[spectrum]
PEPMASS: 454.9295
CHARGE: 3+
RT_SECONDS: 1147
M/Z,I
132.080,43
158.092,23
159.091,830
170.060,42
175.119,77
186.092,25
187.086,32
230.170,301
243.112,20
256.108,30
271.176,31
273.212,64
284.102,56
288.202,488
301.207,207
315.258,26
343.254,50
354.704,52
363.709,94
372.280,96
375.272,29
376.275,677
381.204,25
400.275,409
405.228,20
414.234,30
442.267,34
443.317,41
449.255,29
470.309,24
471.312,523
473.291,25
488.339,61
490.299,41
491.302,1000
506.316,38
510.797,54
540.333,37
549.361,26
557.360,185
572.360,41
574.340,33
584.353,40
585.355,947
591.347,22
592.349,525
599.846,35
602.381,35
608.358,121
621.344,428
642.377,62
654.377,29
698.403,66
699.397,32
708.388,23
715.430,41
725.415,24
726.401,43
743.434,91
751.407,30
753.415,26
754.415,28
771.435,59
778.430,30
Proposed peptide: [TMT6plex]-AVANWTDK[TMT6plex] [near certain]
Calculated monoisotopic mass: 1361.7709 Da; Mass error: -3.1 ppm; Share of listed intensity explained: 70%; Bonds covered: 7 of 7; Protein: pyridoxal 5'-phosphate synthase (glutamine hydrolyzing) (CTHT_0037170, G0S7V9); Protein positions: 272-279; Protein's organism: Chaetomium thermophilum; Neutral mass: 1361.767 Da; Order not shown by the fragments: none
Peak labels: 159.091 W immonium, 230.170 whole tag, 273.212 a1, 301.207 b1, 372.280 a2, 376.275 y1, 381.204 y4-NH3^2+, 400.275 b2, 443.317 a3, 449.255 parent-NH3^3+, 471.312 b3, 473.291 y2-H2O, 491.302 y2, 557.360 a4, 574.340 y3-H2O, 585.355 b4, 592.349 y3, 743.434 a5, 771.435 b5, 778.430 y4

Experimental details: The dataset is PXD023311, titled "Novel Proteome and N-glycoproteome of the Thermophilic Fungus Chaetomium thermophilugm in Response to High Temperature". The sample is from Thermochaetoides thermophila. The sample: strain: CGMCC 3.17990; material: mycelium; medium: CCM medium; time: 3 days growth; temperature: 30, 50 and 55 °C mixed in one TMT set; fraction: 8. Cleavage enzyme: trypsin. Data were collected with HCD fragmentation on Q Exactive Plus.